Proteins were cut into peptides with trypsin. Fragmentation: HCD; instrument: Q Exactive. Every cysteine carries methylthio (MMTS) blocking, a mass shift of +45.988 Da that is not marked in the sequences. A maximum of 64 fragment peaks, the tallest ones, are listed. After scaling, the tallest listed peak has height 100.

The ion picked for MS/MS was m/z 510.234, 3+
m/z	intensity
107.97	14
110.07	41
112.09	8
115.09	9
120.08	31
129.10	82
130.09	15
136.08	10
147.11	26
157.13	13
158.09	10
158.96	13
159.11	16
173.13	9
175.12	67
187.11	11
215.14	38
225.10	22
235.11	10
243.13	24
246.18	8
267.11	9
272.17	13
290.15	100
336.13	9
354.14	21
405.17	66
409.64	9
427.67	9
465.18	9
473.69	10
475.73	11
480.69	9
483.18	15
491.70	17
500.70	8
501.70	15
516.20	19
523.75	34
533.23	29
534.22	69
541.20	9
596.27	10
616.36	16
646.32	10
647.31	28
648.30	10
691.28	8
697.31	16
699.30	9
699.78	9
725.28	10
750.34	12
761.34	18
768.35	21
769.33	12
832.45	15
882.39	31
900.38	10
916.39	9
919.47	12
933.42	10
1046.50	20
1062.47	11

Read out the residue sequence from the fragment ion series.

The precursor at m/z 510.234, charge 3+, has a neutral mass of 1527.680 Da.

y series, reading in from the C-terminus, initial value water plus a proton (19.018):
y1 175.12: +156.10 = R
y2 290.15: +115.03 = D
y3 405.17: +115.02 = D
y4 534.22: +129.05 = a gap consistent with E
y5 647.31: +113.09 = L/I
y6 761.34: +114.03 = N
y8 933.42: +172.08 = possibly A + T (order not shown)
y9 1062.47: +129.05 = E
Subtracting the last y ion from MH+: 466.22 = an unread stretch

b-ion ladder, read starting at the N-terminus, from a single proton (1.007):
b2 243.13: +242.12 = possibly E + L/I, or K + N (order not shown)
b? 596.27: +353.14 = an unread stretch
b? 697.31: +101.04 = T
b? 768.35: +71.04 = A
b? 882.39: +114.04 = N

b 243.13 plus y 1062.47 differs from the neutral mass plus two protons by 224.09 = possibly H + S (order not shown)

What the steps support is [gap 242.12][gap 224.09]ETANL[gap 129.05]DDR; they leave the rest open. Leu and Ile weigh the same, so both are written L.

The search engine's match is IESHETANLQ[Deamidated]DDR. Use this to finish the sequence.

The gap of 242.12 is IE, calculated 242.127.
The gap of 224.09 is SH, calculated 224.091.
The gap of 129.05 is Q[Deamidated], calculated 129.043.
Total: 1527.680 Da calculated, 1527.680 Da from the precursor.

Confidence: fairly confident, 90%
Other possibilities: IESHETAN[Deamidated]LQDDR (doubtful, 5%)
Peak annotations (top candidate): 175.12 is y(1) +R, 290.15 is y(2) +D, 405.17 is y(3) +D, 534.22 is y(4) +Q[Deamidated], 647.31 is y(5) +L, 761.34 is y(6) +N, 933.42 is y(8) +TA, 1062.47 is y(9) +E, 243.13 is b(2) +IE, 596.27 is b(5) +SHE, 697.31 is b(6) +T, 768.35 is b(7) +A, 882.39 is b(8) +N, 158.09 is y(1)-NH3, 516.20 is y(4)-H2O, 916.39 is y(8)-NH3, 699.30 is y(12)-H2O 2+, 699.78 is y(12)-NH3 2+, 750.34 is b(7)-H2O, 215.14 is a(2), 225.10 is internal SH, 267.11 is internal HE, 336.13 is internal ESH-H2O, 354.14 is internal ESH, 483.18 is internal ESHE, 110.07 is imm(H), 112.09 is imm(R-NH3)